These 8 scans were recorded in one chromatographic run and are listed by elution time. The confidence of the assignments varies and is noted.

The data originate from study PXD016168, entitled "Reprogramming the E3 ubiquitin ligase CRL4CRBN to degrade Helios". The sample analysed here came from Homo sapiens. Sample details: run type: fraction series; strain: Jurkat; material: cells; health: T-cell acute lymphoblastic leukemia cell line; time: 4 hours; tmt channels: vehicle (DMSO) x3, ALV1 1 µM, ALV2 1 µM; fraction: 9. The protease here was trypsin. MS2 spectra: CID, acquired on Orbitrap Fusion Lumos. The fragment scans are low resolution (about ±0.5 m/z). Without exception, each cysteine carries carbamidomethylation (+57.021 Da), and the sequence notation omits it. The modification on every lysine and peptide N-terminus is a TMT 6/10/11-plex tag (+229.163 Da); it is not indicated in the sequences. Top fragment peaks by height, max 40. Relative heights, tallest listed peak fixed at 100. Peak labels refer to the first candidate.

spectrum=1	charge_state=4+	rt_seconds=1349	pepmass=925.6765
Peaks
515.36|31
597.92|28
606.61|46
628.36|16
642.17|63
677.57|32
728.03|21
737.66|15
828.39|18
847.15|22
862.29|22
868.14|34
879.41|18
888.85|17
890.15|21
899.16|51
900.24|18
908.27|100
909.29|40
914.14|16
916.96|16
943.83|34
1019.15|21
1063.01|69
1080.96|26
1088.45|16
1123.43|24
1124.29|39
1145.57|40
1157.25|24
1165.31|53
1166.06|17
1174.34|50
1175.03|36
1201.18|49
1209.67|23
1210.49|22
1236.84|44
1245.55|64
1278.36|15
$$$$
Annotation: 642.17: b12 2+; 1174.34: y21 2+; 606.61: y10 2+; 1145.57: b11; 943.83: b18 2+; 677.57: b13 2+; 515.36: y4; 1123.43: y20 2+; 1209.67: y22 2+; 728.03: b14 2+; 1088.45: b10; 1278.36: y23 2+
Peptide matches:
  SD(-18.01)TATGGESAGHATSSQEPSGCSDQRPAEDLNIR (outside chance)
  SDT(-18.01)ATGGESAGHATSSQEPSGCSDQRPAEDLNIR (outside chance)
  SDTAT(-18.01)GGESAGHATSSQEPSGCSDQRPAEDLNIR (outside chance)
  SDTATGGES(-18.01)AGHATSSQEPSGCSDQRPAEDLNIR (outside chance)
Positional isomers that this scan does not fully resolve.

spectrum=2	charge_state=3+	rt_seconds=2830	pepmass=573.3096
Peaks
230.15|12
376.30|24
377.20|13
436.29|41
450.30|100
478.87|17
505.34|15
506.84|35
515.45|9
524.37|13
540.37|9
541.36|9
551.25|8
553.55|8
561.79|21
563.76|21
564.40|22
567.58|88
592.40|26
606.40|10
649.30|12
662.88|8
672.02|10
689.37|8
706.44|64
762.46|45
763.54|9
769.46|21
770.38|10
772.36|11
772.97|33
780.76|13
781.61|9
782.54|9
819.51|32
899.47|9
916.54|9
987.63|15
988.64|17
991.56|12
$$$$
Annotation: 450.30: b5 2+; 567.58: parent-H2O 3+; 706.44: y4; 762.46: b4; 506.84: b6 2+; 819.51: y5; 592.40: y3; 376.30: y1; 563.76: b7 2+; 478.87: y6 2+; 505.34: y2; 649.30: b3; 672.02: b9 2+; 763.54: b4 13C; 899.47: b5; 662.88: b9-H2O 2+; 689.37: y4-NH3
Peptide matches:
  MCQLHLNSEK (secure)

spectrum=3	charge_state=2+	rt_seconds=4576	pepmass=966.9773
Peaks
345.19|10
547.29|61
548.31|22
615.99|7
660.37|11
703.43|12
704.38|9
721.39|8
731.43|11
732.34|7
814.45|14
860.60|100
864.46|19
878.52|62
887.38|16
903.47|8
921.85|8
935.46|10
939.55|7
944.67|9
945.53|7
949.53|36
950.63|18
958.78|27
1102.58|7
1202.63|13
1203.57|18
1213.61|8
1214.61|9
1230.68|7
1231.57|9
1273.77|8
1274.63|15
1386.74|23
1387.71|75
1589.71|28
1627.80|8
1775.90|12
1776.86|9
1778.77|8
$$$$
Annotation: 547.29: b3; 958.78: parent-NH3 2+; 1386.74: y11; 548.31: b3 13C; 814.45: b6-H2O; 1202.63: y9; 703.43: y5 or a5; 731.43: b5; 660.37: b4; 345.19: b1; 721.39: b11 2+; 1273.77: y10; 1213.61: b9-NH3; 615.99: b9 2+; 1230.68: b9; 732.34: b5 13C
Peptide matches:
  DSDLATQNRPLWQC (probable)

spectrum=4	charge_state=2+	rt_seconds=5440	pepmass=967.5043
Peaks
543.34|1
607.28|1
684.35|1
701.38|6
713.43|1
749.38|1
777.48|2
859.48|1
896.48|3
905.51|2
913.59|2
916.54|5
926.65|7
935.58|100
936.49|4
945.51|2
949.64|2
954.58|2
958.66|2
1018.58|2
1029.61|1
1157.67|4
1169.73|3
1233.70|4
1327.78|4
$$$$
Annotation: 701.38: y6; 916.54: y9; 1233.70: b11; 1157.67: y12; 1327.78: y14; 958.66: parent-H2O 2+; 1018.58: b8; 777.48: b5; 905.51: b7
Peptide matches:
  TM(+15.99)EGIGAIGGTPPAFNR (probable)

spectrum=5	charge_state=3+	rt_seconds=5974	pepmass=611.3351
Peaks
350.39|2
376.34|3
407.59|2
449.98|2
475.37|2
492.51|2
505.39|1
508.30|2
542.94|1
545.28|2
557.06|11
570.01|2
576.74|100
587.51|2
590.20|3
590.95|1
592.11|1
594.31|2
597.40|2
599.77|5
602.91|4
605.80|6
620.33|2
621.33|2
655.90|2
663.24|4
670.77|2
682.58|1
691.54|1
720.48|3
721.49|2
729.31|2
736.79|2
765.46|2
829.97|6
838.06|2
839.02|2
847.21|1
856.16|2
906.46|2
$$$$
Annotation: 557.06: b8 2+; 663.24: b10 2+; 720.48: y6; 597.40: b9-H2O 2+; 621.33: y5
Peptide matches:
  RPSENLGQ(+0.98)VLFGER (uncertain)
  RPSEN(+0.98)LGQVLFGER (outside chance)
Positional isomers that this scan does not fully resolve.

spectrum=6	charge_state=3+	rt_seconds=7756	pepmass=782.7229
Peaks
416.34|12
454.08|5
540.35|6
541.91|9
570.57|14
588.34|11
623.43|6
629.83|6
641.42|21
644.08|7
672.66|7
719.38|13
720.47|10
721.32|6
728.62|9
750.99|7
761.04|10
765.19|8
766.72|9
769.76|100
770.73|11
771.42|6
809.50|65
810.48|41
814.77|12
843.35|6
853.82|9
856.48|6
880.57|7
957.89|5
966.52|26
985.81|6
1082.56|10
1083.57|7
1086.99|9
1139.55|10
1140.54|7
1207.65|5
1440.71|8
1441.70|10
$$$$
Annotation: 769.76: y14 2+; 809.50: b5; 810.48: b5 13C; 641.42: b3; 570.57: y10 2+; 719.38: y6; 814.77: b13 2+; 416.34: y3; 588.34: y5; 1082.56: y9; 1139.55: y10; 1086.99: b18 2+; 853.82: y16 2+; 541.91: y9 2+; 1440.71: y13; 1083.57: y9 13C; 644.08: y11 2+; 1140.54: y10 13C; 623.43: b3-H2O; 985.81: y18 2+; 540.35: b2; 856.48: y7; 1207.65: b9
Peptide matches:
  FYTPAPPGFGPEHMGDLQR (secure)

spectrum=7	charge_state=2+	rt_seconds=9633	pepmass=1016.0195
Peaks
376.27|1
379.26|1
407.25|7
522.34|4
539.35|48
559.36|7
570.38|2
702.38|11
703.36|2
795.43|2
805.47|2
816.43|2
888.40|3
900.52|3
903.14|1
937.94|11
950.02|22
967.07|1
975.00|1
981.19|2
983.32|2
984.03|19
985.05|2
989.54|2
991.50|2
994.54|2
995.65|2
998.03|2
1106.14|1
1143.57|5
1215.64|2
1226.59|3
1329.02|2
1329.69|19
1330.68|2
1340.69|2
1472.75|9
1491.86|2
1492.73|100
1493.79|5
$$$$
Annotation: 1492.73: b11; 539.35: y5; 1329.69: b10; 702.38: y6; 1472.75: y13; 559.36: b3; 1143.57: b8; 1493.79: b11 13C; 522.34: y5-NH3; 888.40: y8; 703.36: y6 13C; 816.43: b5; 1330.68: b10 13C
Peptide matches:
  ESIPCPTESVYPPLVN (probable)

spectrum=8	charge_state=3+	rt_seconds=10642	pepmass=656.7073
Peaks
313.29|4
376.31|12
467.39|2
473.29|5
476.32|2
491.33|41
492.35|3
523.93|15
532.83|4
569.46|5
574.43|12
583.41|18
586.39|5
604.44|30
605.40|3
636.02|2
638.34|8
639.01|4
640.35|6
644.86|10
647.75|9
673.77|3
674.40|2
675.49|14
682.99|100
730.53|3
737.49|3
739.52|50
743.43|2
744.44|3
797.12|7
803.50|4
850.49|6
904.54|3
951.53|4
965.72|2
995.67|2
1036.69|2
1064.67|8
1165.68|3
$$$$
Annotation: 682.99: b11 2+; 739.52: b12 2+; 491.33: y2; 604.44: y3; 583.41: b9 2+; 523.93: b8-H2O 2+; 675.49: y4; 574.43: b9-H2O 2+; 376.31: y1; 647.75: b10 2+; 638.34: b10-H2O 2+; 1064.67: b8; 797.12: b13 2+; 850.49: b6; 586.39: y3-H2O; 473.29: y2-H2O; 803.50: y5; 532.83: b8 2+; 951.53: b7; 730.53: b12-H2O 2+; 904.54: y6; 605.40: y3 13C; 492.35: y2 13C; 1165.68: b9; 737.49: b5; 476.32: b7 2+; 467.39: b7-H2O 2+
Peptide matches:
  STGN(+0.98)FLTLTQAIDK (probable)